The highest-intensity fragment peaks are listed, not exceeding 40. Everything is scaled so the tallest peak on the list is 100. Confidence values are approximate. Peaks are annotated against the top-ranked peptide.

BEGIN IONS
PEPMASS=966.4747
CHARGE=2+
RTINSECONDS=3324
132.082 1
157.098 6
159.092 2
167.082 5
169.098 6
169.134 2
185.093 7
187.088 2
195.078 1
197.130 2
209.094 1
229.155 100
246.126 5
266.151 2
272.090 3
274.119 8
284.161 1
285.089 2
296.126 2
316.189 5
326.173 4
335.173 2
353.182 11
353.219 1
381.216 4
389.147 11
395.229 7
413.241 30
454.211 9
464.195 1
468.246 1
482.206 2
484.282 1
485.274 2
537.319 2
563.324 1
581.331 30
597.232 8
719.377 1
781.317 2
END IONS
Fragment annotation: 229.155 = y(2); 316.189 = y(3); 413.241 = y(4); 484.282 = y(5); 581.331 = y(6); 209.094 = b(2); 296.126 = b(3); 482.206 = b(4); 597.232 = b(5); 781.317 = b(7); 395.229 = y(4)-H2O; 563.324 = y(6)-H2O; 464.195 = b(4)-H2O; 454.211 = a(4); 157.098 = int(PS-CO); 167.082 = int(PS-H2O); 169.098 = int(PA); 169.134 = int(PV-CO); 185.093 = int(PS); 197.130 = int(PV); 246.126 = int(SW-CO); 266.151 = int(PAP); 274.119 = int(SW); 284.161 = int(SPV); 353.182 = int(PAPS); 381.216 = int(PSPV); 389.147 = int(SWD); 468.246 = int(PSPVS); 159.092 = W immonium
First choice: [Gln->pyro-Glu]-QPSWDPSPVSSTVPAPSPL
Confidence in the match: 99%
Molecular formula: C88H130N20O29 | Share of listed intensity explained: 93% | Backbone bonds with an ion: 10 of 18 | Protein match: Reticulon-4 (RTN4, Q9NQC3)

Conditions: Sample source (organism): Homo sapiens. MS2 fragmentation method: HCD.